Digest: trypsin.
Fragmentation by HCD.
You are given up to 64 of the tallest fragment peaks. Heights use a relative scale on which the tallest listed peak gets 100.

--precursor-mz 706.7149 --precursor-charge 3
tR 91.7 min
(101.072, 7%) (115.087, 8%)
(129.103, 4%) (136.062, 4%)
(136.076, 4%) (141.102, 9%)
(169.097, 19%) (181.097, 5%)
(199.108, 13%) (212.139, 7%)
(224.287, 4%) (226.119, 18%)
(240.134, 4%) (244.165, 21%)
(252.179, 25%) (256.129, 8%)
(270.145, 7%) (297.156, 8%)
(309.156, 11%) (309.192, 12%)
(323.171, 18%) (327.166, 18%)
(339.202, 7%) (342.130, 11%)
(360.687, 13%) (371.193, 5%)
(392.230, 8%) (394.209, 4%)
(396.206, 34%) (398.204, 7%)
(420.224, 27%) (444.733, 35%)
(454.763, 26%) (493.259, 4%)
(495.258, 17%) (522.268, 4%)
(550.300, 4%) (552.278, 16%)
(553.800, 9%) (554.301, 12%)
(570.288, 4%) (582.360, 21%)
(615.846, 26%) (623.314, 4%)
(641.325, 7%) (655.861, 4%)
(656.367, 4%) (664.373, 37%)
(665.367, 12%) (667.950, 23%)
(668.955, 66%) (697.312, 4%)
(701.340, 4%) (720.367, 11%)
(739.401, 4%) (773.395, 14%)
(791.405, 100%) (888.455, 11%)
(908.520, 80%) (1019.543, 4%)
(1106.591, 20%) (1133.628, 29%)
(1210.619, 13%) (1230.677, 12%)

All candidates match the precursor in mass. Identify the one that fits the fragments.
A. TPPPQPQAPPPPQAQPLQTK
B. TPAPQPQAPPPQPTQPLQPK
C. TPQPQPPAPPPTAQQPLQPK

The answer is B, TPAPQPQAPPPQPTQPLQPK. Looking at matched b and y ions, we get 2 for A, 15 for B and 6 for C.

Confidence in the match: 95%
Assigned peaks: 791.405 (b8) | 908.520 (y8) | 664.373 (y12++) | 1133.628 (y10) | 420.224 (internal-PPPQ) | 615.846 (y11++) | 454.763 (y8++) | 582.360 (y5) | 244.165 (y2) | 169.097 (internal-PA) | 327.166 (internal-QPT) | 226.119 (internal-PQ) | 323.171 (internal-PQP) | 495.258 (b5) | 552.278 (internal-PQPTQ) | 773.395 (b8-H2O) | 1210.619 (b12) | 199.108 (b2) | 1230.677 (y11) | 888.455 (b9) | 309.156 (internal-QPT-H2O) | 720.367 (b7) | 141.102 (internal-PA-CO) | 297.156 (internal-APQ) | 339.202 (internal-QPL) | 270.145 (b3) | 101.072 (Imm-Q) | 181.097 (b2-H2O) | 656.367 (y12-NH3++ 13C) | 129.103 (y1-H2O) | 655.861 (y12-NH3++) | 522.268 (internal-PQPQA) | 394.209 (internal-PAPQ) | 1019.543 (y9-NH3)